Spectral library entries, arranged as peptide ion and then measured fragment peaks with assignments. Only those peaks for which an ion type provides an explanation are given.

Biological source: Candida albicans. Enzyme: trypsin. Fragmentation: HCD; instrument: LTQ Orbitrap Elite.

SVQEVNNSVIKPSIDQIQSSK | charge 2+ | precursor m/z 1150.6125
(101.072 26.6%) immonium Q / (129.103 26.5%) y1-H2O / (147.114 13.5%) y1 / (159.114 17.9%) a2 / (187.110 17.3%) b2 /
(216.100 12.1%) internal QS / (228.136 9.4%) internal VQ / (234.146 28.7%) y2 / (258.110 37.7%) internal QE / (315.169 24.3%) b3 /
(321.178 36.6%) y3 / (357.179 30.3%) internal VQE / (431.229 8.4%) y4-H2O / (432.215 12.6%) y4-NH3 / (444.213 53.2%) b4 /
(449.239 25.0%) y4 / (525.273 9.3%) b5-H2O / (543.280 22.0%) b5 / (562.326 11.6%) y5 / (657.331 8.7%) b6 /
(690.388 18.4%) y6 / (805.411 14.4%) y7 / (858.408 12.3%) b8 / (940.450 9.1%) b9-NH3 / (1053.538 10.6%) b10-NH3 /
(1102.580 100.0%) y10 / (1142.115 14.4%) prec-NH3²⁺ / (1230.680 45.1%) y11 / (1343.766 27.7%) y12 / (1442.831 10.7%) y13 /
(1529.860 11.7%) y14 / (1643.893 11.6%) y15 / (1740.921 8.9%) y16-NH3 / (1757.947 16.5%) y16
Est. probability: 99%

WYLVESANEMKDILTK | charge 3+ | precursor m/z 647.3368
(102.056 24.4%) immonium E / (129.103 45.3%) y1-H2O / (130.087 26.9%) y1-NH3 / (136.077 62.0%) immonium Y / (147.114 44.3%) y1 /
(159.093 100.0%) immonium W / (248.162 42.0%) y2 / (322.157 87.5%) a2 / (350.152 30.9%) b2 / (361.246 13.1%) y3 /
(474.333 12.2%) y4 / (625.330 15.6%) y11²⁺ / (689.849 12.9%) y12²⁺ / (690.354 15.8%) y12²⁺ isotope / (739.382 18.5%) y13²⁺ /
(795.927 12.7%) y14²⁺ / (848.502 10.8%) y7 / (1091.583 12.0%) y9 / (1249.648 12.9%) y11 / (1378.705 11.6%) y12
Est. probability: 99%

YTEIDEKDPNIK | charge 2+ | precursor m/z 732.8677
(102.056 10.5%) immonium E / (129.103 82.4%) y1-H2O / (130.087 15.2%) y1-NH3 / (136.076 74.5%) immonium Y / (147.114 36.8%) y1 /
(212.104 25.7%) internal PN / (213.088 7.8%) internal DP / (231.099 13.0%) internal TE / (237.124 37.2%) a2 / (247.109 41.6%) b2-H2O /
(260.198 15.1%) y2 / (265.120 19.6%) b2 / (325.188 14.7%) internal PNI / (327.134 8.2%) internal DPN / (376.152 32.8%) b3-H2O /
(394.164 18.4%) b3 / (471.296 100.0%) y4 / (488.203 11.0%) internal DEKD / (536.294 7.1%) y9²⁺ / (586.328 11.9%) y5 /
(591.806 7.1%) y10-H2O²⁺ / (600.814 9.4%) y10²⁺ / (651.338 13.8%) y11²⁺ / (843.461 9.8%) y7 / (958.489 33.5%) y8 /
(976.433 6.6%) b8-H2O / (994.440 19.4%) b8 / (1071.572 15.5%) y9 / (1200.615 11.9%) y10 / (1205.542 6.4%) b10
Est. probability: 99%